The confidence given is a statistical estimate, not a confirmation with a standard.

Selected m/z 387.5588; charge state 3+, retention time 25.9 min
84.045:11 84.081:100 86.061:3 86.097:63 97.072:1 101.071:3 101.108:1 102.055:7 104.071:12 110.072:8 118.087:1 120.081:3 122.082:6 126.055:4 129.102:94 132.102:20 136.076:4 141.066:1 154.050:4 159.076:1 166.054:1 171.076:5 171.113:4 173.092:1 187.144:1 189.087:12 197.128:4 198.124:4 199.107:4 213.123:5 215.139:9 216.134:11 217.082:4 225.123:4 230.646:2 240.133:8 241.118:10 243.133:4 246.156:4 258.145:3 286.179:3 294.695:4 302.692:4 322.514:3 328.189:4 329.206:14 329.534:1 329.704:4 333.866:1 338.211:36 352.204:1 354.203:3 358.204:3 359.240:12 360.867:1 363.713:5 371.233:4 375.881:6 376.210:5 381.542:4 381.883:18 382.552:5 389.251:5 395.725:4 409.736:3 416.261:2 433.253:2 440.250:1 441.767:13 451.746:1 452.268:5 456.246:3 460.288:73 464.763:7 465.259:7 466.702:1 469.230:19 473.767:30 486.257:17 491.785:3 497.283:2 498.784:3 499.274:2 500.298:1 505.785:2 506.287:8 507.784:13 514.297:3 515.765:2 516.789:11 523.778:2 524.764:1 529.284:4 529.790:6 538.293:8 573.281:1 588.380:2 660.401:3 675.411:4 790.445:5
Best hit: KELDSKTIRA, probability 99%
Mods: none | Elemental formula: C49H89N15O17 | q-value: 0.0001 | Species: Homo sapiens
Assignments: immonium E-H2O 84.045, immonium K-NH3 84.081, immonium L/I 86.097, a1 101.108, immonium E 102.055, y4^2 230.646, b2-H2O 240.133, b2-NH3 241.118, y2 246.156, b2 258.145, y5-NH3^2 286.179, y5^2 294.695, y6-H2O^2 329.206, y6^2 338.211, b3-NH3 354.203, y3 359.240, b3 371.233, precursor-NH3^3 381.883, y7^2 395.725, y8^2 452.268, y4 460.288, b4-NH3 469.230, b4 486.257, y9-H2O^2 507.784, y9^2 516.789, y5 588.380, y6 675.411, y7 790.445

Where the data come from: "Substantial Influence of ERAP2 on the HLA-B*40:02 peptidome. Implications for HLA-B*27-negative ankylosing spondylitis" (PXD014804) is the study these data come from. Derived from Homo sapiens. Experimental condition: strain: HMy2.C1R transfected with HLA-B*40:02; material: B lymphoblastoid cells; extract: HLA class I-bound peptides (W6/32 immunoaffinity, acid elution). No protease was added before measurement. Measured on Q Exactive (HCD).